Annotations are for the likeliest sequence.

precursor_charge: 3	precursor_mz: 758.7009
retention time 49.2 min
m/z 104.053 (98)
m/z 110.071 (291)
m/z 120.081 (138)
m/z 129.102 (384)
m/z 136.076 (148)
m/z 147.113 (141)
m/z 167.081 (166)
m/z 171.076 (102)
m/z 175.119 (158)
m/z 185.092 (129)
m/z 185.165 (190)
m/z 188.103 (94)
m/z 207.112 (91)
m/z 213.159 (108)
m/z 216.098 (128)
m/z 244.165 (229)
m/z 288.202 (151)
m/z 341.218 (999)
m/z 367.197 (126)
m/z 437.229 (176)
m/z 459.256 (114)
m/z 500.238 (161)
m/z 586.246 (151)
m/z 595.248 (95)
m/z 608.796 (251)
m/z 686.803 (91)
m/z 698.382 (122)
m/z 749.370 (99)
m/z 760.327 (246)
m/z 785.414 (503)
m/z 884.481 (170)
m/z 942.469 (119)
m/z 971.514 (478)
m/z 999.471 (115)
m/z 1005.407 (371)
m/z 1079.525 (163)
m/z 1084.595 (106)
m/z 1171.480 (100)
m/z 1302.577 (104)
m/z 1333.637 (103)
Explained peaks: y1 +K 147.113, y2 +P 244.165, y3 +P 341.218, y6 +TQQ 698.382, y7 +S 785.414, y8 +V 884.481, y9 +S 971.514, y10 +I 1084.595, b9 1005.407, b11^2 +PS 595.248, b12 +I 1302.577, y1-18 129.102, b11-18 1171.480, b11-18^2 586.246, PS-18 internal 167.081, PS internal 185.092, M immonium 104.053, H immonium 110.071, F immonium 120.081
Sequence: METTHSFGNPSISVSTQQPPK selected as M+1
Estimated confidence: 90%
Mods: none
Bonds covered: 9 of 20
Source protein: Lipoma-preferred partner (LPP, Q93052)
Location: 23-43
Taxon: Homo sapiens
Observed mass: 2273.081 Da (M+1 peak)
Residues whose order the peaks leave open: M1-N9, P10-S11, T16-Q18

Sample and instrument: Sampled organism(s): Homo sapiens. Digest: trypsin. Fragmentation mode: HCD.